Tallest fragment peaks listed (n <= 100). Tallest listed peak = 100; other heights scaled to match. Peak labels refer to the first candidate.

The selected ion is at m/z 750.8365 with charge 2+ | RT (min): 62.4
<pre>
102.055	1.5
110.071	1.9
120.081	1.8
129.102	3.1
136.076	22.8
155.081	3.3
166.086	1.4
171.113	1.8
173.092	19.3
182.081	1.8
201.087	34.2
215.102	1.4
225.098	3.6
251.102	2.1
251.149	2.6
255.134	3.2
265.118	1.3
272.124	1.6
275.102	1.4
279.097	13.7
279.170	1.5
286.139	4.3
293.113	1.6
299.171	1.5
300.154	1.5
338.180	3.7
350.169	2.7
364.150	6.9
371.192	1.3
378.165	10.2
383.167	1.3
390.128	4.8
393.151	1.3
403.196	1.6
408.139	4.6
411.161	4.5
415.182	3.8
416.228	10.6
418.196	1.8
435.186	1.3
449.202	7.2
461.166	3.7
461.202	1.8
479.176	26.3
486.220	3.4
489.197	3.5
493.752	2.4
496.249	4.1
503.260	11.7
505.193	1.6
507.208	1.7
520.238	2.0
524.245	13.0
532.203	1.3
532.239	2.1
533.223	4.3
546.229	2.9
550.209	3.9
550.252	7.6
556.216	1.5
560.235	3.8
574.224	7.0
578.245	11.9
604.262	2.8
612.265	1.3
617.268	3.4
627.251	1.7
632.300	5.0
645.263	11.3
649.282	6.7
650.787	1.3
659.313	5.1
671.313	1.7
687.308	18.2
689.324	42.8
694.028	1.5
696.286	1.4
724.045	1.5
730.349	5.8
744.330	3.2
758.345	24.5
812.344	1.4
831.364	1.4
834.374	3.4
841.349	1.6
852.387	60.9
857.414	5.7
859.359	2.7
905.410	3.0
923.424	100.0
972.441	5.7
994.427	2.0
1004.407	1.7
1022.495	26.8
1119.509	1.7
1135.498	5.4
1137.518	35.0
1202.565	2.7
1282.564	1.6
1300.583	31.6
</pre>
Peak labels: 166.086 y1 +F; 279.170 y2 +L; 416.228 y3 +H; 503.260 y4 +S; 632.300 y5 +E; 689.324 y6 +G; 852.387 y7 +Y; 923.424 y8 +A; 1022.495 y9 +V; 1137.518 y10 +D; 1300.583 y11 +Y; 201.087 b2 +AE; 364.150 b3 +Y; 479.176 b4 +D; 578.245 b5 +V; 649.282 b6 +A; 812.344 b7 +Y; 671.313 y6-18; 834.374 y7-18; 905.410 y8-18; 1119.509 y10-18; 1282.564 y11-18; 461.166 b4-18; 560.235 b5-18; 173.092 a2; 550.252 a5; 171.113 int. VA; 215.102 int. DV; 225.098 int. SH; 251.102 int. YD-28; 251.149 int. HL; 265.118 int. EY-28; 275.102 int. EY-18; 279.097 int. YD; 286.139 int. DVA; 293.113 int. EY; 338.180 int. SHL; 378.165 int. YDV; 390.128 int. EYD-18; 408.139 int. EYD; 411.161 int. GESH; 449.202 int. YDVA; 507.208 int. EYDV; 102.055 imm(E); 110.071 imm(H); 120.081 imm(F); 136.076 imm(Y)
Shortlist:
#1 AEYDVAYGESHLF 99%
Modifications: none | Molecular formula: C69H93N15O23 | Calculated monoisotopic mass: 1499.6569 Da | Precursor mass error: +1.0 ppm | Explained intensity: 74% | Bonds covered: 11 of 12 | Protein: Collagen alpha-1(VI) chain (COL6A1, P12109) | Protein positions: 992-1004 | Organism: Homo sapiens | Measured neutral mass: 1499.658 Da

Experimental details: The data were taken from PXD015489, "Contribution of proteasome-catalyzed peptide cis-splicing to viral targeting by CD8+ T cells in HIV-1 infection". Material from Homo sapiens was analysed. The study asks whether proteasome-catalyzed peptide cis-splicing generates HLA class I-bound HIV-1 epitopes on infected cells. HLA-I peptides were immunoprecipitated from HIV-1-infected and uninfected human cell lines (C8166 T cells and CD4.221 single HLA allele transfectants) and sequenced de novo by LC-MS/MS to find spliced viral peptides. Recorded for this sample: strain: C8166; material: T cell line cells; treatment: uninfected; extract: HLA class I-bound peptides (W6/32 immunoprecipitation). Protease digestion: not performed. The instrument was Orbitrap Fusion Lumos.